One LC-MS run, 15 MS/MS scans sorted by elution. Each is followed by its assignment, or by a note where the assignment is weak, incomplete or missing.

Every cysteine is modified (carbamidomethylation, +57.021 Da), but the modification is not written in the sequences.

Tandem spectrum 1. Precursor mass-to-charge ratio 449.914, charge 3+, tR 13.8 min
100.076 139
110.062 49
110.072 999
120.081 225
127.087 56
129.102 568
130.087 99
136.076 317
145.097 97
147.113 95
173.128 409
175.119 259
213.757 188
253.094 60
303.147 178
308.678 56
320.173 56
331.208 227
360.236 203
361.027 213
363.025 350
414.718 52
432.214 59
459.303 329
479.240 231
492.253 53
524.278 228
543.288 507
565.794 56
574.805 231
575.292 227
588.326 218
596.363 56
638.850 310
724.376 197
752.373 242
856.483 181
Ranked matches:
- ATYRPYHVGRK: 99%
Matched intensity: 49%
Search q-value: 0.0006
Measured neutral mass: 1346.720 Da
Ion assignments:
110.072: H immonium
129.102: y(1)-18
130.087: y(1)-17
136.076: Y immonium
145.097: a(2)
147.113: y(1)
360.236: y(3)
459.303: y(4)
492.253: b(4)
588.326: y(9)^2+
596.363: y(5)
638.850: y(10)^2+
724.376: a(6)
752.373: b(6)
856.483: y(7)

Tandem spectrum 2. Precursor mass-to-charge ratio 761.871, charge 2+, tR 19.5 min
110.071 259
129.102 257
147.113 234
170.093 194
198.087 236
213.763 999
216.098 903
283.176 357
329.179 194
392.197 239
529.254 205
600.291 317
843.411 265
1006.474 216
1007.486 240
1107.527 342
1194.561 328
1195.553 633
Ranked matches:
- GGTISTYKDAHNMK: 99%
Matched intensity: 66%
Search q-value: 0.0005
Measured neutral mass: 1521.727 Da
Ion assignments:
110.071: H immonium
129.102: y(1)-18
147.113: y(1)
198.087: b(3)-18
216.098: b(3)
329.179: b(4)
392.197: y(3)
529.254: y(4)
600.291: y(5)
843.411: y(7)
1006.474: y(8)
1007.486: y(8) iso1
1107.527: y(9)
1194.561: y(10)

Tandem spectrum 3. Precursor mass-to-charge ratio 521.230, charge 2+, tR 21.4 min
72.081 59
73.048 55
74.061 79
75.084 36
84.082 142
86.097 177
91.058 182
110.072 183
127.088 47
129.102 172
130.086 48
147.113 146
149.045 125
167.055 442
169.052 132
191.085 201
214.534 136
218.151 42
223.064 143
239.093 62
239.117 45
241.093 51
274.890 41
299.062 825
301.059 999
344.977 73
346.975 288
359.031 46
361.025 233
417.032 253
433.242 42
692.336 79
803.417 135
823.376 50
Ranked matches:
- M(+15.99)AMCVNTAK: 75%
- MAM(+15.99)CVNTAK: 15%
Measured neutral mass: 1040.445 Da
Ion assignments for the first candidate:
72.081: V immonium
74.061: T immonium
84.082: K-17 immonium
129.102: y(1)-18
130.086: y(1)-17
147.113: y(1)
191.085: a(2)
218.151: y(2)
433.242: y(4)
692.336: y(6)
823.376: y(7)

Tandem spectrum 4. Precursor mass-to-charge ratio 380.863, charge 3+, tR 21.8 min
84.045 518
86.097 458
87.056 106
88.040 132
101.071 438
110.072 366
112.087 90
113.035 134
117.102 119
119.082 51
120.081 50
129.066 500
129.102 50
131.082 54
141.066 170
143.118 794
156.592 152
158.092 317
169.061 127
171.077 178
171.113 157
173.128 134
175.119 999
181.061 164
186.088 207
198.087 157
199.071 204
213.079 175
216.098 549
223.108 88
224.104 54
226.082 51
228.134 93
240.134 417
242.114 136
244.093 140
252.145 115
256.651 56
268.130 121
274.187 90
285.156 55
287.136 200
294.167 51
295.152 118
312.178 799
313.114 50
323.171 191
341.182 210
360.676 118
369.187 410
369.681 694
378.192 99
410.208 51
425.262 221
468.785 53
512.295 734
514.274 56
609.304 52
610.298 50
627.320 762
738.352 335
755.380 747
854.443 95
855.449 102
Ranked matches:
- ASNLENSIHR: 99%
Matched intensity: 55%
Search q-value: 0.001
Measured neutral mass: 1139.567 Da
Ion assignments:
84.045: E-18 immonium
86.097: L/I immonium
87.056: N immonium
110.072: H immonium
112.087: R-17 immonium
131.082: a(2)
141.066: b(2)-18
156.592: y(2)^2+
158.092: y(1)-17
175.119: y(1)
216.098: internal EN-28
226.082: internal EN-18
228.134: internal NL
244.093: internal EN
256.651: y(4)^2+
294.167: y(2)-18
295.152: y(2)-17
312.178: y(2)
369.187: y(6)-18^2+
369.681: y(6)-17^2+
378.192: y(6)^2+
425.262: y(3)
512.295: y(4)
738.352: y(6)-17
755.380: y(6)

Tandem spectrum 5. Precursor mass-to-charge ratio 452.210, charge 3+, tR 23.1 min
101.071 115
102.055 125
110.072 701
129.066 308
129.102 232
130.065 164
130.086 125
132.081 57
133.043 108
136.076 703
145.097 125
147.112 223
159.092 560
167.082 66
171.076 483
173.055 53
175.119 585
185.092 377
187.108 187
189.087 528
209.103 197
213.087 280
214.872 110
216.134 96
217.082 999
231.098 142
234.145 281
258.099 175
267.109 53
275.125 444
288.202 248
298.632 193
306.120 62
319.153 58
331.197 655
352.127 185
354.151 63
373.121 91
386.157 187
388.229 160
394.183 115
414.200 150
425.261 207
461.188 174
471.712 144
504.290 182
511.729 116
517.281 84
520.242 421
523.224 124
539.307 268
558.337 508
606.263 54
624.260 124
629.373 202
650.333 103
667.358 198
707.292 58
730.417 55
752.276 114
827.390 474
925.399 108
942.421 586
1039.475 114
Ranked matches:
- TDVPDCQNHIR: 99%
Matched intensity: 41%
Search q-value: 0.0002
Measured neutral mass: 1353.608 Da
Ion assignments:
101.071: Q immonium
110.072: H immonium
133.043: C(cam) immonium
175.119: y(1)
189.087: a(2)
217.082: b(2)
288.202: y(2)
414.200: y(6)^2+
425.261: y(3)
471.712: y(7)^2+
511.729: y(8)-17^2+
520.242: y(8)^2+
539.307: y(4)
650.333: y(5)-17
667.358: y(5)
752.276: internal PDCQNH
827.390: y(6)
925.399: y(7)-17
942.421: y(7)
1039.475: y(8)

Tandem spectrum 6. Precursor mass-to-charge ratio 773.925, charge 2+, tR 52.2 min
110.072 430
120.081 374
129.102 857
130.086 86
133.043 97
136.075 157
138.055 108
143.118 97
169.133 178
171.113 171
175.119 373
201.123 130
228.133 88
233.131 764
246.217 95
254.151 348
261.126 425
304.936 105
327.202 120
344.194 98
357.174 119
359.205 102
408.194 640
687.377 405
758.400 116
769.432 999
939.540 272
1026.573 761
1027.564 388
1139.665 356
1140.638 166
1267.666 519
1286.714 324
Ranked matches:
- M(+15.99)IFISGIPNAKPSR: 99%
Matched intensity: 62%
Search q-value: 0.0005
Measured neutral mass: 1545.835 Da
Ion assignments:
120.081: F immonium
143.118: internal GI-28
171.113: internal GI
175.119: y(1)
201.123: internal IS
233.131: a(2)
261.126: b(2)
344.194: b(3)-64
359.205: y(3)
408.194: b(3)
769.432: y(7)
939.540: y(9)
1026.573: y(10)
1139.665: y(11)
1267.666: b(12)-18
1286.714: y(12)

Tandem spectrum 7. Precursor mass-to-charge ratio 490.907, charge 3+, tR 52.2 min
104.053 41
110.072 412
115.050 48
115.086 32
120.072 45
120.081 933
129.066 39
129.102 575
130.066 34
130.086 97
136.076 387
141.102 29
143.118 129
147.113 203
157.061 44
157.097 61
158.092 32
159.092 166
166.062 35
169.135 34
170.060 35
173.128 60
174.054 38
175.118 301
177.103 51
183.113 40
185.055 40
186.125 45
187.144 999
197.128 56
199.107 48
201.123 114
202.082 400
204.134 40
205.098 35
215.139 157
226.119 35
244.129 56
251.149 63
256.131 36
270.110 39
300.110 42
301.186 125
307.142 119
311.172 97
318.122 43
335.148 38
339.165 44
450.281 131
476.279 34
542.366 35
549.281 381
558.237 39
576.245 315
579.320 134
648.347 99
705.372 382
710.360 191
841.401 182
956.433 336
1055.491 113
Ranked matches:
- TLSNVDMMEFKR: 99%
Matched intensity: 47%
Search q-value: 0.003
Measured neutral mass: 1469.699 Da
Ion assignments:
104.053: M immonium
120.081: F immonium
158.092: y(1)-17
173.128: internal LS-28
175.118: y(1)
183.113: internal LS-18
187.144: a(2)
197.128: b(2)-18
201.123: internal LS
202.082: internal SN
215.139: b(2)
450.281: y(3)
579.320: y(4)
710.360: y(5)
841.401: y(6)
956.433: y(7)
1055.491: y(8)

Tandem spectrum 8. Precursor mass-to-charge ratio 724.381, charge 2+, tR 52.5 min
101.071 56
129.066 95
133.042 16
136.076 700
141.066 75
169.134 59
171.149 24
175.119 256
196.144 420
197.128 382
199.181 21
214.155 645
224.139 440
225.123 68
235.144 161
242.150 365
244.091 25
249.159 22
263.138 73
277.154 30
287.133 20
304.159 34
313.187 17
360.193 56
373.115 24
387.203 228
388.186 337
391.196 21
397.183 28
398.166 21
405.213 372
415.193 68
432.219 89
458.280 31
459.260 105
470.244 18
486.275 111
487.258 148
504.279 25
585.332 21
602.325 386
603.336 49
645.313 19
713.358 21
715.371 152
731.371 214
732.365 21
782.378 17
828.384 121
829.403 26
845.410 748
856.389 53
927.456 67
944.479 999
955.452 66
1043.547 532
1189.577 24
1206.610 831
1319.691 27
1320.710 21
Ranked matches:
- QLYVVNEGIQER: 99%
Matched intensity: 84%
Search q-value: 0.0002
Measured neutral mass: 1446.747 Da
Ion assignments:
101.071: a(1)
136.076: Y immonium
175.119: y(1)
214.155: a(2)
224.139: b(2)-18
225.123: b(2)-17
235.144: internal YV-28
242.150: b(2)
244.091: internal NE
249.159: internal LY-28
263.138: internal YV
277.154: internal LY
287.133: y(2)-17
304.159: y(2)
313.187: internal VVN
387.203: b(3)-18
388.186: b(3)-17
405.213: b(3)
415.193: y(3)-17
432.219: y(3)
486.275: b(4)-18
487.258: b(4)-17
504.279: b(4)
602.325: y(5)
713.358: y(6)-18
715.371: parent-18^2+
731.371: y(6)
828.384: y(7)-17
829.403: b(7)-17
845.410: y(7)
927.456: y(8)-17
944.479: y(8)
1043.547: y(9)
1189.577: y(10)-17
1206.610: y(10)
1319.691: y(11)

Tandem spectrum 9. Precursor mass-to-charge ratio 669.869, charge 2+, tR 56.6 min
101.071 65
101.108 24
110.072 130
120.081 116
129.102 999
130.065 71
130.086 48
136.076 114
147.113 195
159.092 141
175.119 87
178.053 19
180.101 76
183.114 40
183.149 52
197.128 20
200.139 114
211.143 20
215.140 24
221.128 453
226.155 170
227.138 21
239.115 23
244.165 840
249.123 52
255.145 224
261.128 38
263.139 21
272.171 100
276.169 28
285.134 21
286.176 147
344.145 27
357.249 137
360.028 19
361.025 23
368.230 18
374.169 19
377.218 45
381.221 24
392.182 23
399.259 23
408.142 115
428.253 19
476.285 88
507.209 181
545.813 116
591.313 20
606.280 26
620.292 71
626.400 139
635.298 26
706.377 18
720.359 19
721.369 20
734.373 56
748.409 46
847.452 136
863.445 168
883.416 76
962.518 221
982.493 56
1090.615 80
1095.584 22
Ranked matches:
- TFKVDEYVLPK: 99%
Matched intensity: 69%
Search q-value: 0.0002
Measured neutral mass: 1337.723 Da
Ion assignments:
101.108: K immonium
120.081: F immonium
129.102: y(1)-18
130.086: y(1)-17
136.076: Y immonium
147.113: y(1)
183.149: internal LP-28
211.143: internal LP
221.128: a(2)
226.155: y(2)-18
227.138: y(2)-17
244.165: y(2)
249.123: b(2)
263.139: internal YV
276.169: internal FK
344.145: internal VDE
357.249: y(3)
374.169: internal EYV-18
377.218: b(3)
392.182: internal EYV
408.142: internal DEY
476.285: b(4)
507.209: internal VDEY
545.813: y(9)^2+
591.313: b(5)
720.359: b(6)
863.445: y(7)
883.416: b(7)
962.518: y(8)
982.493: b(8)
1090.615: y(9)
1095.584: b(9)

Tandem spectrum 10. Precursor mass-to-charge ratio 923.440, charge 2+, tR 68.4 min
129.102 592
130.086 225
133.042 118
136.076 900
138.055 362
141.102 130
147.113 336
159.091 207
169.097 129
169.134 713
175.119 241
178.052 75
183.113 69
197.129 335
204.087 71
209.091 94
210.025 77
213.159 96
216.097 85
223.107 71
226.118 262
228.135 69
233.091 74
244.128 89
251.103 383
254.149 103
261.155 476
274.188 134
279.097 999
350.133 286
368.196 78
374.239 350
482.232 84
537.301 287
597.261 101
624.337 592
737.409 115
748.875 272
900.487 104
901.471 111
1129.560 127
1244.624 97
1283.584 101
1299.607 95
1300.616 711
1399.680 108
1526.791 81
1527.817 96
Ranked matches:
- YDAPVGNNDYISYLNK: 99%
Matched intensity: 77%
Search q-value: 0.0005
Measured neutral mass: 1844.865 Da
Ion assignments:
129.102: y(1)-18
130.086: y(1)-17
136.076: Y immonium
141.102: internal AP-28
147.113: y(1)
169.097: internal AP
169.134: internal PV-28
197.129: internal PV
228.135: internal LN
244.128: y(2)-17
251.103: a(2)
254.149: internal PVG
261.155: y(2)
279.097: b(2)
350.133: b(3)
374.239: y(3)
482.232: internal PVGNN
537.301: y(4)
597.261: internal PVGNND
624.337: y(5)
737.409: y(6)
748.875: y(13)^2+
900.487: y(7)
1129.560: y(9)
1283.584: y(11)-17
1300.616: y(11)
1399.680: y(12)

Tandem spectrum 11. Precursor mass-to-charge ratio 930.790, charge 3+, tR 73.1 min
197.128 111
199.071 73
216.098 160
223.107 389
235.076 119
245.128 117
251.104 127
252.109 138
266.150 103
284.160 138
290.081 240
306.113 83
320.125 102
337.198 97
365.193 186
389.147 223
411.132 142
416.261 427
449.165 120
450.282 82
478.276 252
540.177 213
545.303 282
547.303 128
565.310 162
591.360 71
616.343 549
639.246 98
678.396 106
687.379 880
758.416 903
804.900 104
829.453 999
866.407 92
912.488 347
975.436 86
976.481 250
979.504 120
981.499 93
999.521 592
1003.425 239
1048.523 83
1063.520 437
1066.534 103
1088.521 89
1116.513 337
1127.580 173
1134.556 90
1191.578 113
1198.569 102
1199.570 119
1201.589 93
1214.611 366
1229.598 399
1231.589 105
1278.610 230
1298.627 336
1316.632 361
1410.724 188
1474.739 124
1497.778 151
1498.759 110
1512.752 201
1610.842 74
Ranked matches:
- SYCEVLGGHLLSPVSQSM(+15.99)AAAAEGALR: 99%
Matched intensity: 80%
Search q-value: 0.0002
Measured neutral mass: 2789.348 Da
Ion assignments:
197.128: internal PV
216.098: internal SQ
223.107: a(2)
235.076: internal SM(+15.99)
251.104: b(2)
252.109: internal GGH
266.150: internal SPV-18
284.160: internal SPV
290.081: internal CE
306.113: internal SM(+15.99)A
365.193: internal LGGH
389.147: internal CEV
411.132: b(3)
416.261: y(4)
540.177: b(4)
545.303: y(5)
616.343: y(6)
639.246: b(5)
687.379: y(7)
758.416: y(8)
829.453: y(9)
912.488: y(10)-64
975.436: a(9)
976.481: y(10)
999.521: y(11)-64
1003.425: b(9)
1063.520: y(11)
1088.521: a(10)
1116.513: b(10)
1127.580: y(12)-64
1191.578: y(12)
1214.611: y(13)-64
1229.598: b(11)
1278.610: y(13)
1298.627: b(12)-18
1316.632: b(12)
1474.739: y(15)
1512.752: b(14)
1610.842: y(17)-64

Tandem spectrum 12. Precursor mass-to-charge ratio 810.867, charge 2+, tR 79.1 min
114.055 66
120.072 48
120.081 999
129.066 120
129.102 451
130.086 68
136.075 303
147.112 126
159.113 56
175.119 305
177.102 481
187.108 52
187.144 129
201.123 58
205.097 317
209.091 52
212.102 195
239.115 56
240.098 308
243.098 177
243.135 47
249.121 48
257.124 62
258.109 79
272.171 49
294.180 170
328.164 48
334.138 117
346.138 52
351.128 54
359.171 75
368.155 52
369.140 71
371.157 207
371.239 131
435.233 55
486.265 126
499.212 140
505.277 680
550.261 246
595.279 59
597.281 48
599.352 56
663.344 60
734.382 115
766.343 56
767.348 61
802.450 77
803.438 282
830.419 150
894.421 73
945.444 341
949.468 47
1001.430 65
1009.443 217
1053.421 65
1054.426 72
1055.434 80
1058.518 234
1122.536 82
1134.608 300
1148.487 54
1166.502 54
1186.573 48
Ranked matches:
- (+42.01)-AEQQLDCALDLM(+15.99)R: 90%
Matched intensity: 27%
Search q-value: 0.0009
Measured neutral mass: 1619.719 Da
Ion assignments:
114.055: b(1)
175.119: y(1)
243.098: b(2)
371.157: b(3)
371.239: y(3)-64
435.233: y(3)
486.265: y(4)-64
499.212: b(4)
550.261: y(4)
595.279: b(5)-17
599.352: y(5)-64
663.344: y(5)
734.382: y(6)
830.419: y(7)-64
894.421: y(7)
945.444: y(8)-64
1009.443: y(8)
1122.536: y(9)

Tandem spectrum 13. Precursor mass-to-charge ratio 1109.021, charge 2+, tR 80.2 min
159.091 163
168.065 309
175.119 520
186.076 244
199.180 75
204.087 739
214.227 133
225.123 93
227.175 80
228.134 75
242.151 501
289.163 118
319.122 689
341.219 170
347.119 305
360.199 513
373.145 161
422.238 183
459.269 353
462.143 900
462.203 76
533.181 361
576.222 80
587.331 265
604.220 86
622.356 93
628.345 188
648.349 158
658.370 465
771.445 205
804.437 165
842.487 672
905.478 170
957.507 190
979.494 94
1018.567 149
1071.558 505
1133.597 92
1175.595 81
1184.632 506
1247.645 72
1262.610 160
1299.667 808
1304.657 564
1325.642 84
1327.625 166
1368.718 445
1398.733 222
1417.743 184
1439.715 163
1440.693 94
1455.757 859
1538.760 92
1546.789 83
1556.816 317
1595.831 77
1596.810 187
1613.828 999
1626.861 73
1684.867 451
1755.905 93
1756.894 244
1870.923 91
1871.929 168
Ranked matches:
- CWDAAGTGVDINDALAQVANR: 99%
Matched intensity: 64%
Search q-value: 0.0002
Measured neutral mass: 2216.027 Da
Ion assignments:
159.091: W immonium
175.119: y(1)
228.134: internal IN
289.163: y(2)
319.122: a(2)
347.119: b(2)
360.199: y(3)
459.269: y(4)
462.143: b(3)
533.181: b(4)
576.222: a(5)
587.331: y(5)
604.220: b(5)
658.370: y(6)
771.445: y(7)
842.487: y(8)
957.507: y(9)
1071.558: y(10)
1184.632: y(11)
1299.667: y(12)
1398.733: y(13)
1455.757: y(14)
1556.816: y(15)
1595.831: y(16)-18
1596.810: y(16)-17
1613.828: y(16)
1684.867: y(17)
1755.905: y(18)
1870.923: y(19)
1871.929: y(19) iso1

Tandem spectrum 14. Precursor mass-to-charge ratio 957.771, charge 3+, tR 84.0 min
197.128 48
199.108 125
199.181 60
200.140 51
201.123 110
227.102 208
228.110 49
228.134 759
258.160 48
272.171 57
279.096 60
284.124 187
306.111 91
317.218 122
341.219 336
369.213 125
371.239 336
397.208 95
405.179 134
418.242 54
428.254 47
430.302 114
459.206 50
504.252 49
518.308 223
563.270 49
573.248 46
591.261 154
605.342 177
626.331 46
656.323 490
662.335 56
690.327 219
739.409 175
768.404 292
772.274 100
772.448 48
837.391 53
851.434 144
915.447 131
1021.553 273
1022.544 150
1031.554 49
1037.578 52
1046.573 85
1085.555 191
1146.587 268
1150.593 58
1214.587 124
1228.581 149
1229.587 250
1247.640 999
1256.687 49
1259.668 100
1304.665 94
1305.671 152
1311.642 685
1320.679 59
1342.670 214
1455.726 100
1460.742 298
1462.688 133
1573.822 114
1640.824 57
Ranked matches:
- WVSM(+15.99)AVFSDGSYDVPEGLM(+15.99)YSFPVR: 90%
Matched intensity: 46%
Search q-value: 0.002
Measured neutral mass: 2870.291 Da
Ion assignments:
258.160: a(2)
284.124: internal PEG
306.111: internal SM(+15.99)A
371.239: y(3)
397.208: internal PEGL
405.179: internal VSM(+15.99)A
518.308: y(4)
573.248: b(5)-18
591.261: b(5)
605.342: y(5)
626.331: b(6)-64
656.323: y(11)^2+
662.335: a(6)
690.327: b(6)
768.404: y(6)
837.391: b(7)
915.447: y(7)
1085.555: y(9)
1150.593: y(10)-64
1214.587: y(10)
1247.640: y(11)-64
1311.642: y(11)
Further peaks fit a co-eluting peptide: LNIISNLDCVNEVIGIK [z=2] - b(2) 228.134, y(3) 317.218, b(3) 341.219, y(4) 430.302, y(9) 1031.554, y(10) 1146.587, y(11) 1259.668, y(13) 1460.742, y(14) 1573.822

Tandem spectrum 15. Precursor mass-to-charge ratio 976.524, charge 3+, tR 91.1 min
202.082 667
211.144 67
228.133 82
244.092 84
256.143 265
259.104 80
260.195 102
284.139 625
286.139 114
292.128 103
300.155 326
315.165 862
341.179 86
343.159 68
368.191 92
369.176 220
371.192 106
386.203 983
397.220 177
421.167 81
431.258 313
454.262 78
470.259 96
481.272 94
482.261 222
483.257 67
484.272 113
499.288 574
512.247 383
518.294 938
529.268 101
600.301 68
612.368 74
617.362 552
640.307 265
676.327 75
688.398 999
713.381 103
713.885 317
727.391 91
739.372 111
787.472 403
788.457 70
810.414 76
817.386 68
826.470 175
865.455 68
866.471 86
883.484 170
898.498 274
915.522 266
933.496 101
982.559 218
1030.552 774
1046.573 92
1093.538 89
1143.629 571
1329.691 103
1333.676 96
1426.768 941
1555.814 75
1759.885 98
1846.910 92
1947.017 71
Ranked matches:
- SNLAIIDVGVVSGFEPWLDQVAVSGNLK: 99%
Matched intensity: 87%
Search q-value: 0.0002
Measured neutral mass: 2926.550 Da
Ion assignments:
202.082: b(2)
228.133: internal NL
244.092: internal DQ
256.143: internal PW-28
259.104: internal SGN
260.195: y(2)
284.139: internal PW
292.128: internal SGF
315.165: b(3)
343.159: internal DQV
368.191: b(4)-18
369.176: b(4)-17
371.192: internal DVGV
386.203: b(4)
397.220: internal PWL
431.258: y(4)
481.272: b(5)-18
482.261: b(5)-17
499.288: b(5)
512.247: internal PWLD
518.294: y(5)
612.368: b(6)
617.362: y(6)
640.307: internal PWLDQ
688.398: y(7)
713.885: y(13)^2+
727.391: b(7)
739.372: internal PWLDQV
787.472: y(8)
826.470: b(8)
866.471: b(9)-17
883.484: b(9)
898.498: y(9)-17
915.522: y(9)
982.559: b(10)
1030.552: y(10)
1143.629: y(11)
1329.691: y(12)
1426.768: y(13)
1555.814: y(14)
1759.885: y(16)
1846.910: y(17)

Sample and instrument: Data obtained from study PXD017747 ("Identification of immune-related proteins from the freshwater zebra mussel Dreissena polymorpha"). Sample from Dreissena polymorpha. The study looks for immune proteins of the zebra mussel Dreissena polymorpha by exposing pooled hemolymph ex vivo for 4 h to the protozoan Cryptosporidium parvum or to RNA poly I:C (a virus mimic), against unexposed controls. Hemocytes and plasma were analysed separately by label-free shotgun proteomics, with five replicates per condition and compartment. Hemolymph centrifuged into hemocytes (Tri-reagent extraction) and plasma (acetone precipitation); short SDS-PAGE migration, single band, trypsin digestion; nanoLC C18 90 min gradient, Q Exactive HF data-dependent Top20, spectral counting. Cleavage enzyme: trypsin. Instrument = Q Exactive HF.